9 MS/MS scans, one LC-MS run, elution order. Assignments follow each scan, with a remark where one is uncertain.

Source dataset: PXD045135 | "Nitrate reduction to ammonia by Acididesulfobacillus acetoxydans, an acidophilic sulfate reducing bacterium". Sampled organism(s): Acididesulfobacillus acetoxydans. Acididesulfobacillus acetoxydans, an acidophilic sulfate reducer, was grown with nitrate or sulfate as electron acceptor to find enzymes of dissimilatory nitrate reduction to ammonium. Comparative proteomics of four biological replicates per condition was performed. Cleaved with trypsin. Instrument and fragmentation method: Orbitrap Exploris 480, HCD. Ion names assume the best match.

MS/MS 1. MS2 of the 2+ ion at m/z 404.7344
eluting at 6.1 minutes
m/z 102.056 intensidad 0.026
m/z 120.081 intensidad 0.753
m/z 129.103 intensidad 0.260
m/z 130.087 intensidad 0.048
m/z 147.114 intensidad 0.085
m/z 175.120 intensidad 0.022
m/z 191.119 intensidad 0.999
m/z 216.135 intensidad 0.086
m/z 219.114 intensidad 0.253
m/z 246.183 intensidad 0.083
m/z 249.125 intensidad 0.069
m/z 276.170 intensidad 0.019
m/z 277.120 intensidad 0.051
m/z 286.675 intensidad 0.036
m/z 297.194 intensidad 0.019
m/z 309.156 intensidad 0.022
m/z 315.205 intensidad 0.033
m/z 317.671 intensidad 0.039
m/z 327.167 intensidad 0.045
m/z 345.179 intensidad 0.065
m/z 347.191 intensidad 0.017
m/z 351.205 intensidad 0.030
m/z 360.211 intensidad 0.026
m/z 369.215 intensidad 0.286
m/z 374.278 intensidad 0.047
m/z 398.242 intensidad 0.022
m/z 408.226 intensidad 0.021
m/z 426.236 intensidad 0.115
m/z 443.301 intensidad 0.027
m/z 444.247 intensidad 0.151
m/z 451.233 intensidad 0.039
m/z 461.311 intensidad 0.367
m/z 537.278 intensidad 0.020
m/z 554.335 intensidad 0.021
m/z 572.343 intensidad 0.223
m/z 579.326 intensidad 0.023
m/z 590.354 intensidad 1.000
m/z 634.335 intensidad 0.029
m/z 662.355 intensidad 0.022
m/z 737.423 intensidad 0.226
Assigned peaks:
102.056 imm(E)
120.081 imm(F)
129.103 y1-H2O
130.087 y1-NH3
147.114 y1
191.119 a2
216.135 internal-SK
219.114 b2
246.183 y2
249.125 internal-FE-CO
277.120 internal-FE
286.675 y5-H2O(2+)
297.194 internal-SKV-H2O
315.205 internal-SKV
327.167 internal-ESK-H2O
345.179 internal-ESK
360.211 y6-H2O(2+)
369.215 y6(2+)
374.278 y3
443.301 y4-H2O
444.247 internal-ESKV
461.311 y4
572.343 y5-H2O
590.354 y5
662.355 b6
737.423 y6
Call: AFESKVK (confidence 0.99)

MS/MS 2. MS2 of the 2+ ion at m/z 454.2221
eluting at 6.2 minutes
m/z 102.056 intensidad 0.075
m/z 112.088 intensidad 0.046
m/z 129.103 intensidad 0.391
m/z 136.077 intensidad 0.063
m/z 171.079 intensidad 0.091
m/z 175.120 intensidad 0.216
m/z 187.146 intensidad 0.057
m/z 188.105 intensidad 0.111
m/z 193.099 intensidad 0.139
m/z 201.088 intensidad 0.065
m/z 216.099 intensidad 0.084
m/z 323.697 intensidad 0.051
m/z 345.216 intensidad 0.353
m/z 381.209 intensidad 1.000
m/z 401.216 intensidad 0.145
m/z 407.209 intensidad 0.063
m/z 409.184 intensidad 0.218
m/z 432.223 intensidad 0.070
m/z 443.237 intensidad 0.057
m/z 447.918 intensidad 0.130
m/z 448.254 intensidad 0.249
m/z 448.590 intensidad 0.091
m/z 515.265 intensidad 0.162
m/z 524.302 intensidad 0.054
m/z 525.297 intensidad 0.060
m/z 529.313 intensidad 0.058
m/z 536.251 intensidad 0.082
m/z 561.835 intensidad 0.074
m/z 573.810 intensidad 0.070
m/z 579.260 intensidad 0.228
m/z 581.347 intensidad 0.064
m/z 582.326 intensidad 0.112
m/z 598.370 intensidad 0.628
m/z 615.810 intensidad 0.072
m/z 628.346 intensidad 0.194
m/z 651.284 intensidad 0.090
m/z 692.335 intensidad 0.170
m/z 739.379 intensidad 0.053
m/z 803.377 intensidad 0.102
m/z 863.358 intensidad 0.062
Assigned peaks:
102.056 imm(E)
112.088 imm(R-NH3)
175.120 y1
188.105 a2
216.099 b2
432.223 y3
515.265 y4-CH4SO
579.260 y4
628.346 y5-CH4SO
Call: NTLM[+15.9949]QER (confidence 0.90)

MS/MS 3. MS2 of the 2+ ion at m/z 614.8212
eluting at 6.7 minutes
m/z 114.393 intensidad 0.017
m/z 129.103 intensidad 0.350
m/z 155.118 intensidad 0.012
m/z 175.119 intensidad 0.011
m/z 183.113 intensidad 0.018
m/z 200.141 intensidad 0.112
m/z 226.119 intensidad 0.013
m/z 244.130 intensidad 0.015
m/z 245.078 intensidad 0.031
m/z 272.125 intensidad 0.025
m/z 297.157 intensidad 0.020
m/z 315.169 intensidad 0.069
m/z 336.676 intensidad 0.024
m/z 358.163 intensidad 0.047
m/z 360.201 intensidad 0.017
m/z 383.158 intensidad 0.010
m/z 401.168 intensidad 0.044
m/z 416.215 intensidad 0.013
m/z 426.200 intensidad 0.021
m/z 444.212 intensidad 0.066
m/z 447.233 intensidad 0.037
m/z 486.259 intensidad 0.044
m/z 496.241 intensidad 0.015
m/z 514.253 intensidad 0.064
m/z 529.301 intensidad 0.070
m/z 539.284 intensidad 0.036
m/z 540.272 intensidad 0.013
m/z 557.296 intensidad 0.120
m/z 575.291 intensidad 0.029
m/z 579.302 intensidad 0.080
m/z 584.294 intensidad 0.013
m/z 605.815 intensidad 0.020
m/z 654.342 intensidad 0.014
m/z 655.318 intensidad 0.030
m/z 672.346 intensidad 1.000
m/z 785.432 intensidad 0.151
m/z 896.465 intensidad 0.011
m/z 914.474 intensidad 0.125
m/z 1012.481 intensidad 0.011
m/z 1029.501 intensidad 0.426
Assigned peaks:
175.119 y1
183.113 b2-NH3
200.141 b2
226.119 internal-PQ
244.130 internal-KD
245.078 internal-DE
297.157 b3-H2O
315.169 b3
336.676 y7(2+)
358.163 internal-DEL
360.201 y4
416.215 a4
426.200 b4-H2O
444.212 b4
447.233 y5
486.259 internal-KDEL
529.301 a5
539.284 b5-H2O
540.272 b5-NH3
557.296 b5
575.291 y6
579.302 y11(2+)
605.815 parent-H2O(2+)
655.318 y7-NH3
672.346 y7
785.432 y8
896.465 y9-H2O
914.474 y9
1012.481 y10-NH3
1029.501 y10
Call: AKDELPQSGAGR (confidence 0.99)

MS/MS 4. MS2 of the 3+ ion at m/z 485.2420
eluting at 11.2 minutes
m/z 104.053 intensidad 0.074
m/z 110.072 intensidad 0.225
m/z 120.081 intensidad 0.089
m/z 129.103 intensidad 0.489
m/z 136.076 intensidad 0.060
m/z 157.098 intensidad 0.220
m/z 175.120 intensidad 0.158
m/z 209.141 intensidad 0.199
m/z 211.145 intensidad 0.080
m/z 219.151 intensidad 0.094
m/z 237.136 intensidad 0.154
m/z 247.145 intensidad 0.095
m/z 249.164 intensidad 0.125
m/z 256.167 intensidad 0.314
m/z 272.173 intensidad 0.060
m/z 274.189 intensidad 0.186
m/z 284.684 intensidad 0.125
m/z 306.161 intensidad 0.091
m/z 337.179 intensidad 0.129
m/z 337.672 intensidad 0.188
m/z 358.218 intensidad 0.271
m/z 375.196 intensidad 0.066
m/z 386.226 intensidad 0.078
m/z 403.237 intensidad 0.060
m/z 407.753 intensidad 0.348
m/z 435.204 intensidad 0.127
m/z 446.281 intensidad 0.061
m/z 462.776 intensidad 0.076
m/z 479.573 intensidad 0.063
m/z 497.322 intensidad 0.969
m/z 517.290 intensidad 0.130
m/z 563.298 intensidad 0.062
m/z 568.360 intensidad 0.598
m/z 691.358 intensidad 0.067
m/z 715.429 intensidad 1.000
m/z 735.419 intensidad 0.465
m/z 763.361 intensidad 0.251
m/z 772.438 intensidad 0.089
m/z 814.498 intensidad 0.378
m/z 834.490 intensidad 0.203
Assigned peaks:
104.053 imm(M)
120.081 imm(F)
175.120 y1
306.161 y2
337.179 y5-H2O(2+)
337.672 y5-NH3(2+)
435.204 y3
479.573 parent-NH3(3+)
517.290 b4
563.298 y4
691.358 y5
763.361 b6
Call: FRNVMDQKEMR (confidence 0.99)

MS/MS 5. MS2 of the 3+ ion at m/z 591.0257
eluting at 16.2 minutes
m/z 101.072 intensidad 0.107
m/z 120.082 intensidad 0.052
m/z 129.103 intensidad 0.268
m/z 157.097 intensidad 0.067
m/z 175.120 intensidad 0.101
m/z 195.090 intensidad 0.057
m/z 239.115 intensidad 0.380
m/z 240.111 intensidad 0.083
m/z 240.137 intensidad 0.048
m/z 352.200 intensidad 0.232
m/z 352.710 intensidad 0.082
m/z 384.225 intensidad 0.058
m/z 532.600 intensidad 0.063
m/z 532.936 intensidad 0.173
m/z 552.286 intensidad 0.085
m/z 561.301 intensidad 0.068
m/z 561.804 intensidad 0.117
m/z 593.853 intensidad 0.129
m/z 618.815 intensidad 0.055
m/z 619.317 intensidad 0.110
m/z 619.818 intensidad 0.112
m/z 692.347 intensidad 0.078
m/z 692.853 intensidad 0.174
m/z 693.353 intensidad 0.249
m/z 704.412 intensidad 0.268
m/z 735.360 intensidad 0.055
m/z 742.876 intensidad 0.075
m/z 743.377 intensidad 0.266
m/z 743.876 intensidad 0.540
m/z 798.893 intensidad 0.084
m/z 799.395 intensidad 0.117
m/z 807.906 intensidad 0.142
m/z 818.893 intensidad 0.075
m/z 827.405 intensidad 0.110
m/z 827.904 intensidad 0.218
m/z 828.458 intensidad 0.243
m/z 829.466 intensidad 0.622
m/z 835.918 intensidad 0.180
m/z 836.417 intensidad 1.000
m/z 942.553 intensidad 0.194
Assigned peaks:
120.082 imm(F)
129.103 y1-H2O
240.137 b2-H2O
352.710 y7(2+)
593.853 y12(2+)
704.412 y7
Call: EKITIPASKVPGFKAGK (confidence 0.60) or other (confidence 0.40)

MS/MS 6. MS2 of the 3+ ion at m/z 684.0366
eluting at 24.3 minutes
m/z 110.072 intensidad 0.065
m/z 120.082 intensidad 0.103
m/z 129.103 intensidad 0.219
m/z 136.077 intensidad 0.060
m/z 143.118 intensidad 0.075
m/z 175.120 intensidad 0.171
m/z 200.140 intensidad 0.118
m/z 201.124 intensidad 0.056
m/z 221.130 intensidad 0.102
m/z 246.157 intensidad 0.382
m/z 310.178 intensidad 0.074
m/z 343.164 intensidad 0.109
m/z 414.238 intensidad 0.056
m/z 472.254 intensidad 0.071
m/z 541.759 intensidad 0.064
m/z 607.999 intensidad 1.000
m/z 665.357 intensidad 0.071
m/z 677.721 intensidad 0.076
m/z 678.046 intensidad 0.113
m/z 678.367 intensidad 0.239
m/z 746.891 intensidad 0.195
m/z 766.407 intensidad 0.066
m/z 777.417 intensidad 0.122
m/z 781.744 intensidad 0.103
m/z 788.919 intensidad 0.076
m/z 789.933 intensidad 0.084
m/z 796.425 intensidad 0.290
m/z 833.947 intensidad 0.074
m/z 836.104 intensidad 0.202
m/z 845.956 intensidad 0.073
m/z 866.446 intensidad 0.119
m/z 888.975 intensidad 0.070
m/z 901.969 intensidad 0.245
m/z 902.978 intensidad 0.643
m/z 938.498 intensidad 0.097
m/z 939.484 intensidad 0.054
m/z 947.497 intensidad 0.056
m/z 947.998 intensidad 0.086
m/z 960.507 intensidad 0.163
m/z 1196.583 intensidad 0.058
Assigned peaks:
120.082 imm(F)
136.077 imm(Y)
175.120 y1
201.124 a2
246.157 y2
343.164 b3
472.254 y4
607.999 y16(3+)
665.357 y12-NH3(2+)
678.367 parent-NH3(3+)
746.891 y13-NH3(2+)
789.933 b14(2+)
796.425 y14-NH3(2+)
845.956 y15-NH3(2+)
902.978 b16(2+)
938.498 b17(2+)
960.507 y17-NH3(2+)
Call: LDNVVYRLGFASSRPEAR (confidence 0.60) or other (confidence 0.40)

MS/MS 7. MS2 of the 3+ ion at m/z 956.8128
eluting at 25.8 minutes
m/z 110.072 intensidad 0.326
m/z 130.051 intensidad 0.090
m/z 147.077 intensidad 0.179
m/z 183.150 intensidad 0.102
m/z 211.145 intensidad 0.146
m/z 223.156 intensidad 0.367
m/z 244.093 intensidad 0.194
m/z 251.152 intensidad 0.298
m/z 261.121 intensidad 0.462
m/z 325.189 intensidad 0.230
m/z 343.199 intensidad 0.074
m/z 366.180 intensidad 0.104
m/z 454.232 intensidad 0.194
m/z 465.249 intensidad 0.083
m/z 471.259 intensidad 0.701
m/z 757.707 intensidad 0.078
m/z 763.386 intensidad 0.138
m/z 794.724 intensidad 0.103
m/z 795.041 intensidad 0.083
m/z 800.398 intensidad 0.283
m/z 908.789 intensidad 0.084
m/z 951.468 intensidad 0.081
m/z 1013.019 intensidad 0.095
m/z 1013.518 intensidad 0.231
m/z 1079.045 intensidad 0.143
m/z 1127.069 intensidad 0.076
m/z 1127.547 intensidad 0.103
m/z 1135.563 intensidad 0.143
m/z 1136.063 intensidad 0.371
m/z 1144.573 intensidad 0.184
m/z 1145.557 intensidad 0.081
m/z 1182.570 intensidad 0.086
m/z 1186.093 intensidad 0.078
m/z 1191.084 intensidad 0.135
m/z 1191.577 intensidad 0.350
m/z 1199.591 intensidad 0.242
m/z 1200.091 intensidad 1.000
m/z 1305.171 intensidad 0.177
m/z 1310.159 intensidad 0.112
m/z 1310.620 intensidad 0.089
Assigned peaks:
110.072 imm(H)
130.051 y1-NH3
147.077 y1
183.150 internal-PL-CO
211.145 internal-PL
223.156 a2
244.093 y2-NH3
251.152 b2
261.121 y2
325.189 internal-PLN
366.180 b3
454.232 y4-NH3
465.249 b4
471.259 y4
1013.019 b17(2+)
1135.563 b19(2+)
1136.063 b19(2+) isotope
1191.084 b20-NH3(2+)
1191.577 b20-NH3(2+) isotope
1199.591 b20(2+)
Call: HIDVLNNRLKYISDNNDMNQPLNQ (confidence 0.90)

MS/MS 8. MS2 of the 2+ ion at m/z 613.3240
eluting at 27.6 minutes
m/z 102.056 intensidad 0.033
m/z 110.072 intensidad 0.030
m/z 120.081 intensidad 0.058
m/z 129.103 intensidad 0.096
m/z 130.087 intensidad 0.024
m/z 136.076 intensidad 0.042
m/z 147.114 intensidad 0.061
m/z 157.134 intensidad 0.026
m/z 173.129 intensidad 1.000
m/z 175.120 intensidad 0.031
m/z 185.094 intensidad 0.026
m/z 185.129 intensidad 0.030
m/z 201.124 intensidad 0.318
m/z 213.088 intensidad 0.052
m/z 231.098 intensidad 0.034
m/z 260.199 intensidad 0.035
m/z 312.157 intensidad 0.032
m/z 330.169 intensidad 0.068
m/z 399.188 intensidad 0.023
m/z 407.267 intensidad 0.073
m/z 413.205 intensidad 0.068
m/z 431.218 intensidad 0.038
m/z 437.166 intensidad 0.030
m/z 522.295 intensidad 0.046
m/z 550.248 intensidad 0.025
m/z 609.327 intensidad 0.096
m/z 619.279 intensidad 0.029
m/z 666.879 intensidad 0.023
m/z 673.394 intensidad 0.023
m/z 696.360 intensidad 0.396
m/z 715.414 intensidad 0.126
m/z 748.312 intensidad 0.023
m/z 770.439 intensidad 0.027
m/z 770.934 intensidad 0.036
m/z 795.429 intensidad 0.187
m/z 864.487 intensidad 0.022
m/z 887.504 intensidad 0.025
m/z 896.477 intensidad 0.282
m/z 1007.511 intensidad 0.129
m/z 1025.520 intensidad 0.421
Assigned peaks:
102.056 imm(E)
120.081 imm(F)
129.103 y1-H2O
130.087 y1-NH3
147.114 y1
173.129 a2
201.124 b2
213.088 internal-ET-H2O
231.098 internal-ET
260.199 y2
312.157 b3-H2O
330.169 b3
407.267 y3
413.205 b4-H2O
431.218 b4
437.166 internal-SSDF
522.295 y4
609.327 y5
696.360 y6
795.429 y7
896.477 y8
1007.511 y9-H2O
1025.520 y9
Call: SIETVSSDFLK (confidence 0.99)

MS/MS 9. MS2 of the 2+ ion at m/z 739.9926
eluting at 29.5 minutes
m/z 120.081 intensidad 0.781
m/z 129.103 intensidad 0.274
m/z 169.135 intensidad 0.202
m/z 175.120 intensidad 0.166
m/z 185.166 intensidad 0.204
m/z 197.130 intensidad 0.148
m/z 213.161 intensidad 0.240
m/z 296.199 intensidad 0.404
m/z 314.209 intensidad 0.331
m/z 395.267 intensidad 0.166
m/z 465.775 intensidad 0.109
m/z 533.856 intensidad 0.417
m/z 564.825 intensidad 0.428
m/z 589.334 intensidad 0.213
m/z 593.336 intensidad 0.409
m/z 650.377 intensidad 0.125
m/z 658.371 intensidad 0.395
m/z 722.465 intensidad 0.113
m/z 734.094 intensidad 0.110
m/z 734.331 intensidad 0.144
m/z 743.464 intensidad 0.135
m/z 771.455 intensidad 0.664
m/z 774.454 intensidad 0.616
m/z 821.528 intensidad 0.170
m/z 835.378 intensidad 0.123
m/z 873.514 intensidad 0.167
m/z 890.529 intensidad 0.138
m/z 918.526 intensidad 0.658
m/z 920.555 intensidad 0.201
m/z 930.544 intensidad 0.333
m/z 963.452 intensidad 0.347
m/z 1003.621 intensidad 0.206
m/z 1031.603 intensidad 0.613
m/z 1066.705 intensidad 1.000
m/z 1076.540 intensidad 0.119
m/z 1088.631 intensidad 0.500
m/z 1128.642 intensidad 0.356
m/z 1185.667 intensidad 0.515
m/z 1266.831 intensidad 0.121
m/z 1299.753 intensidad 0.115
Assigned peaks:
129.103 y1-H2O
185.166 a2
213.161 b2
296.199 b3-H2O
314.209 b3
395.267 b4-H2O
533.856 y10(2+)
1066.705 y10
1266.831 y12
Call: VITVPGKLVNLVVK (confidence 0.60) or other (confidence 0.40)
Apparently also in the isolation window: RPIGSFIFLGPTGVGKTELAR, charge 3, m/z 739.43; its peaks: y1 175.120, y5 589.334, b6 658.371, b7 771.455, y7 774.454, b8 918.526, y9 930.544, b10 1088.631, y11 1128.642, y12 1185.667